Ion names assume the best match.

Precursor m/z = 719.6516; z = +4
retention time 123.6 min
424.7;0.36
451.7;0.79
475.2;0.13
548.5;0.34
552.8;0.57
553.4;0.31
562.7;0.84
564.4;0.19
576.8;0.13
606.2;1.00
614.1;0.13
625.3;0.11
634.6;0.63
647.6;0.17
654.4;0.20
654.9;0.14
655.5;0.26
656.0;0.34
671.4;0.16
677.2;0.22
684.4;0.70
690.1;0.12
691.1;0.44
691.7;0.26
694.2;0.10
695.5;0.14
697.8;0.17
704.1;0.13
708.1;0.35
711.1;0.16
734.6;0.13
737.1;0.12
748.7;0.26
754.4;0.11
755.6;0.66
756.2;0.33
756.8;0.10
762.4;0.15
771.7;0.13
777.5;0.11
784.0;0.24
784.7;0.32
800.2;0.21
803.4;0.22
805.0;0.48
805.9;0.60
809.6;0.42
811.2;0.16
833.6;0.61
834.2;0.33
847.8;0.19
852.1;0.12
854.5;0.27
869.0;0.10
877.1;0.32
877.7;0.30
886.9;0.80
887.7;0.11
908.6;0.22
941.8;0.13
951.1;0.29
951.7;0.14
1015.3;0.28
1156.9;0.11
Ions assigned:
  475.2 b2
  548.5 a3
  564.4 y2
  634.6 y13 3+ or b9 2+
  655.5 y8 2+
  677.2 b4 or y14 3+
  691.1 y9 2+
  734.6 b5
  748.7 b11 2+
  755.6 y10 2+
  784.0 b12 2+
  805.0 y11 2+
  833.6 b13 2+
  877.1 b14 2+
  886.9 y12 2+
  1015.3 y14 2+
  1156.9 b18 2+
ID: [TMTpro]-AVTTGLQEYVEAVSFQHFIK[TMTpro]
Confidence: secure, 99%
Close rivals: n/a
Chemical formula: C121[13C]14H209N27[15N]4O37 | Monoisotopic mass: 2874.5777 Da | Precursor error: -0.1 ppm | Share of listed intensity explained: 33% | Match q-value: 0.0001 | Protein match: Translin-associated protein X (Tsnax, Q9QZE7) | Location: 119-138 | Observed mass: 2874.577 Da

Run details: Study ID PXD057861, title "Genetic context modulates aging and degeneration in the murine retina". The sample is from Mus musculus. Digest: trypsin. The fragmentation method was CID, and the measurements were made on Orbitrap Eclipse. The fragment scans are low resolution (about ±0.5 m/z).